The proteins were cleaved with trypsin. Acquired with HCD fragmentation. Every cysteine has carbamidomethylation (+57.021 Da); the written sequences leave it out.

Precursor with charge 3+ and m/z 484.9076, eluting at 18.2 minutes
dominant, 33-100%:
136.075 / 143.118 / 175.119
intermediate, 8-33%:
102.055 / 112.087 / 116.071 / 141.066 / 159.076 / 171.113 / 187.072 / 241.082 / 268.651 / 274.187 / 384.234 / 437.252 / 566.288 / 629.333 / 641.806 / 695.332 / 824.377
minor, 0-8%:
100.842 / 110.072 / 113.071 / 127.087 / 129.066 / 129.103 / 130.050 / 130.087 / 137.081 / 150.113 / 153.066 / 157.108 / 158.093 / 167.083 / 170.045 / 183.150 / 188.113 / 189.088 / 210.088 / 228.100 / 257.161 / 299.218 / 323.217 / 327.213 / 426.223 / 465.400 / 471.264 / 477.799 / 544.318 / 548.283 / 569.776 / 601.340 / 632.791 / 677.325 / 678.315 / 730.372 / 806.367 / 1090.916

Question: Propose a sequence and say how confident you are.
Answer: RGIGSTGEEEYVR, probability 0.99

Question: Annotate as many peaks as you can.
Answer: 102.055 is E immonium; 112.087 is R-NH3 immonium; 136.075 is Y immonium; 137.081 is Y immonium iso1; 157.108 is y1-H2O; 158.093 is y1-NH3; 175.119 is y1; 257.161 is y2-NH3; 274.187 is y2; 299.218 is a3; 327.213 is b3; 384.234 is b4; 437.252 is y3; 471.264 is b5; 548.283 is y4-H2O; 566.288 is y4; 601.340 is a7; 629.333 is b7; 677.325 is y5-H2O; 678.315 is y5-NH3; 695.332 is y5; 806.367 is y6-H2O; 824.377 is y6

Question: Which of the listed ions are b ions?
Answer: b3, b4, b5 and b7.

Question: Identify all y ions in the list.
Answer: y1, y2, y3, y4, y5 and y6.

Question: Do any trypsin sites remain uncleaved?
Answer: 1, on the C-terminal side of R1.